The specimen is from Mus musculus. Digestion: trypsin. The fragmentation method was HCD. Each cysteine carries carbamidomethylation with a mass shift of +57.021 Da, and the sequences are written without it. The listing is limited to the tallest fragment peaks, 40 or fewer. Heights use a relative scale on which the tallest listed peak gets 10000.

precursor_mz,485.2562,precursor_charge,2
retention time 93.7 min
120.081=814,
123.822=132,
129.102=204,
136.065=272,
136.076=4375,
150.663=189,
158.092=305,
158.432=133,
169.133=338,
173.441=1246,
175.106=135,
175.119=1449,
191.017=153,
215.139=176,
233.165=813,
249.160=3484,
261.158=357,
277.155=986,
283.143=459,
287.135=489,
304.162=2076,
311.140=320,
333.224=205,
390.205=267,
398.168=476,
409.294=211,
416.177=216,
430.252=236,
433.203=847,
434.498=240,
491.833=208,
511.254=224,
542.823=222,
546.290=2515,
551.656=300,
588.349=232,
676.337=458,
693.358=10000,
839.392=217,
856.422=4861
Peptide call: IYFLEER
Confidence in the match: secure
Mods: none
Molecular formula: C46H68N10O13
Monoisotopic mass: 968.4967 Da
Mass error: +1.1 ppm
Matched intensity: 86%
Backbone bonds with an ion: 6 of 6
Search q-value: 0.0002
Order not shown by the fragments: none
Annotation:
mz,ion
120.081,imm(F)
136.076,imm(Y)
158.092,y1-NH3
175.119,y1
233.165,internal FL-CO
249.160,a2
261.158,internal FL
277.155,b2
283.143,internal YF-CO
287.135,y2-NH3
304.162,y2
311.140,internal YF
390.205,internal FLE
416.177,y3-NH3
433.203,y3
546.290,y4
676.337,y5-NH3
693.358,y5
839.392,y6-NH3
856.422,y6